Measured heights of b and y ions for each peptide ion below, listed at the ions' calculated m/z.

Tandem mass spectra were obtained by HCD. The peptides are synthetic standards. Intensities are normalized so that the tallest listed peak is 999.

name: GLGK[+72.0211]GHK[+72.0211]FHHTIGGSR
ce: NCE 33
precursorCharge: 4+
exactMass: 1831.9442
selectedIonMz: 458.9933
peaks:
  171.113: 294  # b2
  175.119: 562  # y1
  228.134: 42  # b3
  243.133: 74  # y7^3
  262.151: 30  # y2
  319.172: 37  # y3
  364.196: 406  # y7^2
  376.194: 619  # y4
  432.725: 146  # y8^2
  450.234: 137  # y11^3
  469.241: 228  # y12^3
  485.261: 71  # b8^2
  489.278: 658  # y5
  506.260: 95  # y9^2
  524.607: 33  # b14^3
  535.946: 162  # y13^3
  554.953: 999  # y14^3
  590.326: 971  # y6
  606.318: 440  # y10^2
  622.320: 57  # b10^2
  674.847: 221  # y11^2
  703.358: 839  # y12^2
  727.385: 583  # y7
  729.386: 42  # b12^2
  864.443: 181  # y8
  1011.512: 225  # y9
  1211.628: 54  # y10

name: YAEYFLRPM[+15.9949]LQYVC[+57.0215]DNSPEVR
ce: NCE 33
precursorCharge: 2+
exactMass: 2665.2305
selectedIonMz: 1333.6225
peaks:
  175.119: 513  # y1
  235.108: 128  # b2
  274.187: 554  # y2
  364.150: 261  # b3
  500.283: 182  # y4
  527.214: 88  # b4
  701.358: 999  # y6
  943.467: 109  # b7
  1591.761: 93  # b12

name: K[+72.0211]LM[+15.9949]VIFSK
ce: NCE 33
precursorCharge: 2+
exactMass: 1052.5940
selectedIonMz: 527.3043
peaks:
  147.113: 666  # y1
  234.145: 822  # y2
  314.207: 539  # b2
  381.213: 999  # y3
  427.246: 24  # y7^2
  461.243: 561  # b3
  494.297: 451  # y4
  560.311: 371  # b4
  593.366: 420  # y5
  673.395: 140  # b5
  740.401: 999  # y6
  853.485: 435  # y7

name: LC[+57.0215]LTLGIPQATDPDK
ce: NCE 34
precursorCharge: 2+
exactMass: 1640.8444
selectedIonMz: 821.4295
peaks:
  147.113: 41  # y1
  262.140: 31  # y2
  274.122: 440  # b2
  359.193: 237  # y3
  387.206: 82  # b3
  436.211: 9  # y8^2
  474.219: 64  # y4
  488.254: 77  # b4
  575.267: 82  # y5
  646.304: 134  # y6
  658.359: 48  # b6
  771.443: 12  # b7
  774.363: 14  # y7
  871.416: 999  # y8
  984.500: 78  # y9
  1041.521: 433  # y10
  1154.605: 175  # y11
  1255.653: 197  # y12
  1368.737: 136  # y13

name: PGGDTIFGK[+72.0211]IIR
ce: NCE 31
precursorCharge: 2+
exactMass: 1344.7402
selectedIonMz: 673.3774
peaks:
  155.081: 908  # b2
  175.119: 999  # y1
  212.103: 290  # b3
  288.203: 338  # y2
  327.130: 933  # b4
  401.287: 136  # y3
  428.178: 384  # b5
  541.262: 33  # b6
  601.403: 58  # y4
  658.425: 679  # y5
  688.330: 196  # b7
  805.493: 780  # y6
  918.577: 231  # y7
  945.468: 34  # b9
  1019.625: 343  # y8
  1058.552: 52  # b10
  1134.652: 77  # y9
  1191.673: 170  # y10
  1248.695: 398  # y11

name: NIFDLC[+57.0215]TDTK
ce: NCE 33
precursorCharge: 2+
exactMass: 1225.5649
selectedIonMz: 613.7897
peaks:
  147.113: 76  # y1
  228.134: 210  # b2
  248.160: 154  # y2
  363.187: 71  # y3
  369.179: 9  # y6^2
  375.203: 45  # b3
  464.235: 130  # y4
  490.230: 19  # b4
  624.266: 194  # y5
  737.350: 275  # y6
  852.377: 342  # y7
  999.445: 999  # y8
  1112.529: 15  # y9

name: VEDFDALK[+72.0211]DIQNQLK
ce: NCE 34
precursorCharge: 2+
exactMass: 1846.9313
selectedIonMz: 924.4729
peaks:
  147.113: 661  # y1
  229.118: 999  # b2
  260.197: 366  # y2
  344.145: 682  # b3
  502.298: 659  # y4
  630.357: 500  # y5
  743.441: 523  # y6
  858.468: 922  # y7
  1058.584: 870  # y8
  1171.668: 442  # y9

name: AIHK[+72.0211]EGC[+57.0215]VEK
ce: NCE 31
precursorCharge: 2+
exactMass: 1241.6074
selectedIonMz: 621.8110
peaks:
  147.113: 999  # y1
  185.128: 94  # b2
  276.155: 366  # y2
  296.642: 71  # y5^2
  322.187: 500  # b3
  375.224: 33  # y3
  522.303: 138  # b4
  529.750: 44  # y8^2
  548.758: 116  # b9^2
  592.276: 131  # y5
  651.346: 65  # b5

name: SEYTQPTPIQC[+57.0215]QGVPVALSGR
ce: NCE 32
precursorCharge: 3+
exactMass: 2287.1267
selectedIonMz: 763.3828
peaks:
  175.119: 93  # y1
  217.082: 162  # b2
  232.140: 28  # y2
  319.172: 83  # y3
  350.211: 151  # y7^2
  380.145: 130  # b3
  399.745: 5  # y8^2
  428.256: 5  # y9^2
  432.257: 78  # y4
  481.193: 65  # b4
  503.294: 156  # y5
  572.301: 118  # y11^2
  602.362: 37  # y6
  609.251: 79  # b5
  699.415: 999  # y7
  741.398: 102  # y14^2
  798.483: 49  # y8
  807.352: 39  # b7
  840.448: 28  # y16^2
  855.505: 159  # y9
  904.405: 30  # b8
  983.563: 78  # y10
  1017.489: 4  # b9
  1036.533: 23  # y19^2
  1143.594: 52  # y11
  1145.547: 9  # b10
  1271.652: 23  # y12
  1481.789: 4  # y14
  1582.837: 2  # y15
  1589.726: 8  # b14

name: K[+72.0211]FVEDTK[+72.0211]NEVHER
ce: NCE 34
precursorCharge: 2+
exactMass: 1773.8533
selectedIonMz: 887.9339
peaks:
  175.119: 999  # y1
  304.162: 199  # y2
  348.192: 532  # b2
  441.220: 242  # y3
  447.260: 341  # b3
  540.289: 243  # y4
  783.374: 256  # y6
  983.490: 158  # y7
  1084.538: 352  # y8
  1106.536: 150  # b8
  1199.565: 409  # y9
  1328.608: 766  # y10
  1427.676: 631  # y11

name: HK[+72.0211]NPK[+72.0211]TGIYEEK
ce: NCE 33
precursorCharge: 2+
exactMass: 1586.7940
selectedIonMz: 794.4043
peaks:
  147.113: 192  # y1
  276.155: 279  # y2
  338.182: 999  # b2
  405.198: 103  # y3
  425.725: 25  # b6^2
  452.225: 261  # b3
  454.235: 57  # b7^2
  510.777: 26  # b8^2
  549.278: 19  # b4
  568.261: 346  # y4
  568.795: 52  # y9^2
  592.309: 14  # b9^2
  681.345: 59  # y5
  725.875: 18  # y11^2
  738.367: 233  # y6
  749.394: 136  # b5
  839.415: 288  # y7
  850.442: 60  # b6
  907.463: 228  # b7
  1020.547: 320  # b8
  1039.531: 105  # y8
  1136.583: 812  # y9
  1183.611: 131  # b9
  1250.626: 591  # y10
  1312.653: 130  # b10
  1441.696: 51  # b11
  1450.742: 144  # y11

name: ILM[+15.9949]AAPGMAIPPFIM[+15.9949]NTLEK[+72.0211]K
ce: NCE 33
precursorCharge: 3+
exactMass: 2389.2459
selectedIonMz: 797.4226
peaks:
  147.113: 112  # y1
  227.175: 47  # b2
  347.229: 256  # y2
  374.211: 69  # b3
  445.248: 100  # b4
  476.271: 55  # y3
  516.285: 248  # b5
  532.786: 9  # y8^2
  589.356: 36  # y4
  606.321: 9  # y9^2
  613.338: 15  # b6
  654.847: 136  # y10^2
  670.359: 131  # b7
  690.403: 39  # y5
  703.373: 999  # y11^2
  801.400: 166  # b8
  804.446: 63  # y6
  872.437: 278  # b9
  951.482: 96  # y7
  985.521: 53  # b10
  1064.566: 57  # y8
  1211.634: 47  # y9
  1308.687: 144  # y10
  1405.740: 365  # y11